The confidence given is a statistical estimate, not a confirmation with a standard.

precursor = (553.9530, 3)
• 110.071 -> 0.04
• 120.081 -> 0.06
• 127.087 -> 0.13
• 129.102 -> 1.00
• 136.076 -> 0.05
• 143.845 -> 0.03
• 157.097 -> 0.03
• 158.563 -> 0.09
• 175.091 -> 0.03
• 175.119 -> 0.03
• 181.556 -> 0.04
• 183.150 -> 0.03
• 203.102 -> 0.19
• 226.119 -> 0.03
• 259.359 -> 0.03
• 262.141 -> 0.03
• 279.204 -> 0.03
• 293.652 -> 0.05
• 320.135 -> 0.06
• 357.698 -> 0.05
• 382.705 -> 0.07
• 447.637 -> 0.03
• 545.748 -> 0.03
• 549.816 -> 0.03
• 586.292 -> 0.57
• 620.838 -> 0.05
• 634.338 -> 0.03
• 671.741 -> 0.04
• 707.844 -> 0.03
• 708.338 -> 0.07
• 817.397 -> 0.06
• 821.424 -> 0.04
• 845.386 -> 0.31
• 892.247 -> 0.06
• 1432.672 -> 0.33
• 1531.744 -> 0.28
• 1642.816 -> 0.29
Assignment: KVNEVNFDKPENAR - 90%
PTMs: none
Calculated mass: 1658.8376 Da
Cleavages seen: 6 of 13
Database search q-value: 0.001
Protein match: Transcription termination factor Rho (rho, P0AG32)
Taxon: Escherichia coli
Residues the ladder does not order: N3-D8, P10-N12
Fragment matches: y1 +R (175.119); y5 (586.292); y5(2+) (293.652); y6(2+) +K (357.698); y12 (1432.672); y13 +V (1531.744); b12(2+) (707.844); y12-NH3(2+) (708.338); imm(F) (120.081)

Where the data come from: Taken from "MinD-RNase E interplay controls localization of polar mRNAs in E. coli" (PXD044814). Derived from Escherichia coli. Recorded for this sample: strain: chi1488 (minicell-producing); material: minicells (cell poles); extract: anti-GFP pull-down of MS2-GFP-bound RNA, on-bead tryptic digest. The protease used was trypsin. The mass spectrometer used for acquisition was Q Exactive Plus. Fragment peaks have been charge-reduced to 1+ wherever their charge could be determined.